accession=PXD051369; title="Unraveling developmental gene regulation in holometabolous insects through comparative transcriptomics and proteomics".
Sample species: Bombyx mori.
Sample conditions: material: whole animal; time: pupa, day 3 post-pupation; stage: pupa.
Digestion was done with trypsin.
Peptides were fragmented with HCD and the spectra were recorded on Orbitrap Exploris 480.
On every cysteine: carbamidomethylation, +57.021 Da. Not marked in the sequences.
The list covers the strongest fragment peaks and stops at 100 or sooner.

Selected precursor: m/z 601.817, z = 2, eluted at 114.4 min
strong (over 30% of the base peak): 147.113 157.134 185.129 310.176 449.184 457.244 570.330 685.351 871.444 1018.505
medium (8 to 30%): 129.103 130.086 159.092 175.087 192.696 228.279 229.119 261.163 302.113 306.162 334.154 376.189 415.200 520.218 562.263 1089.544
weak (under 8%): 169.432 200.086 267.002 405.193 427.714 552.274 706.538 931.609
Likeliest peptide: IAFWDLFYK
Confidence: 0.99
PTMs: none; Elemental formula: C63H83N11O13; Cleavages seen: 8 of 8; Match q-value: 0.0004; Protein match: Carboxylic ester hydrolase (A0A8R2AJI1); Position in protein: 519-527; Species: Bombyx mori; Precursor neutral mass: 1201.619 Da; Residues whose order the peaks leave open: none
Fragment matches:
- 129.103: y1-H2O
- 130.086: y1-NH3
- 147.113: y1
- 157.134: a2
- 159.092: W immonium
- 185.129: b2
- 229.119: int DL
- 261.163: int LF
- 302.113: int WD
- 306.162: int FW-CO
- 310.176: y2
- 334.154: int FW
- 376.189: int DLF
- 405.193: int AFW
- 415.200: int WDL
- 449.184: int FWD
- 457.244: y3
- 520.218: int AFWD
- 562.263: int FWDL
- 570.330: y4
- 685.351: y5
- 871.444: y6
- 1018.505: y7
- 1089.544: y8